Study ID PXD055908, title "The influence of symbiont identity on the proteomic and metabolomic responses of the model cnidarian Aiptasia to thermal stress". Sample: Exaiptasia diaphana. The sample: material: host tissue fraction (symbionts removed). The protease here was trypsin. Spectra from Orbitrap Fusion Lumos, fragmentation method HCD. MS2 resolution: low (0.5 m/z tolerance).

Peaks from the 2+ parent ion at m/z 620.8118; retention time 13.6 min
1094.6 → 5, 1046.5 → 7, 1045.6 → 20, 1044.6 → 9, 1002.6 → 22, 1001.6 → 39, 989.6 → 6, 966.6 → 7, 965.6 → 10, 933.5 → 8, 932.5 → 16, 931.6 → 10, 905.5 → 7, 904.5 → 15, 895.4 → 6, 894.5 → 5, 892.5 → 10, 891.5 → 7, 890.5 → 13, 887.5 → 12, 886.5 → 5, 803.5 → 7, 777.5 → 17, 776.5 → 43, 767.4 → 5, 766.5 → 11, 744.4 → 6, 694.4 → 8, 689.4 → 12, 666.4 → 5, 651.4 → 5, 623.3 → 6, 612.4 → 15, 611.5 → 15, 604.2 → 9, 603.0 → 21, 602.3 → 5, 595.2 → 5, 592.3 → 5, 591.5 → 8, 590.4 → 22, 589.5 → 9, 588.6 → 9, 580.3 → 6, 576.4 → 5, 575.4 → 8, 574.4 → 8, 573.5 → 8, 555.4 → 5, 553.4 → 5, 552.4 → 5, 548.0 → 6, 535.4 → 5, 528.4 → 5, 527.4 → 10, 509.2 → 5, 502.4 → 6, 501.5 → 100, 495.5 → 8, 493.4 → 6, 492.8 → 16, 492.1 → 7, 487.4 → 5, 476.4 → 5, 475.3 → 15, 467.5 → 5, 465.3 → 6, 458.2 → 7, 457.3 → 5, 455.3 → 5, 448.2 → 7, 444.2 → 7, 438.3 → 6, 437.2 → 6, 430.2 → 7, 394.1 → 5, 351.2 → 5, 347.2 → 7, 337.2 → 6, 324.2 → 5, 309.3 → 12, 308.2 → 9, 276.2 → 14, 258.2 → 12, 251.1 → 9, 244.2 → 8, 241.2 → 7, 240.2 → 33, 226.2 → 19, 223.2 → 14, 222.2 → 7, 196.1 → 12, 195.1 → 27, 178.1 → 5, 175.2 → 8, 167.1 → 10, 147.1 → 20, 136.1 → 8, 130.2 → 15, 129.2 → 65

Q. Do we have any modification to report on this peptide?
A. Yes. Mods: cyclisation to pyroglutamate on the N-terminus.

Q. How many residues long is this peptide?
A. 11 residues in total.

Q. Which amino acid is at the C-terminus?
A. K, that is, lysine.

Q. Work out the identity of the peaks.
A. 147.1 y1 +K | 276.2 y2 +E | 347.2 y3 +A | 475.3 y4 +Q | 590.4 y5 +D | 689.4 y6 +V | 776.5 y7 +S | 904.5 y8 +Q | 1001.6 y9 +P | 501.5 y9++ | 240.2 b2 +(pyro)-QK | 337.2 b3 +P | 465.3 b4 +Q | 552.4 b5 +S | 651.4 b6 +V | 766.5 b7 +D | 894.5 b8 +Q | 965.6 b9 +A | 1094.6 b10 +E | 129.2 y1-H2O | 457.3 y4-H2O | 886.5 y8-H2O | 887.5 y8-NH3 | 222.2 b2-H2O | 223.2 b2-NH3 | 448.2 b4-NH3 | 309.3 a3 | 476.4 y4 iso1 | 591.5 y5 iso1 | 767.4 b7 iso1 | 777.5 y7 iso1 | 905.5 y8 iso1 | 966.6 b9 iso1 | 1002.6 y9 iso1

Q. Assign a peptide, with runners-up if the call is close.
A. (pyro)-QKPQSVDQAEK
Match confidence: firm, 99%
Lower-ranked matches: none close

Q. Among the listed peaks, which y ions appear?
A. y1, y2, y3, y4, y5, y6, y7, y8 and y9.

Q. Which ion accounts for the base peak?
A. It is y9++ at m/z 501.5: the last 9 residues (PQSVDQAEK), charge 2+.

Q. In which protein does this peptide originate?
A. Cell division control protein 42 homolog (A0A913Y9T7), residues 134 to 144.

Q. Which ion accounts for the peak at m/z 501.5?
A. At m/z 501.5: y9++, corresponding to the last 9 residues (PQSVDQAEK), charge 2+.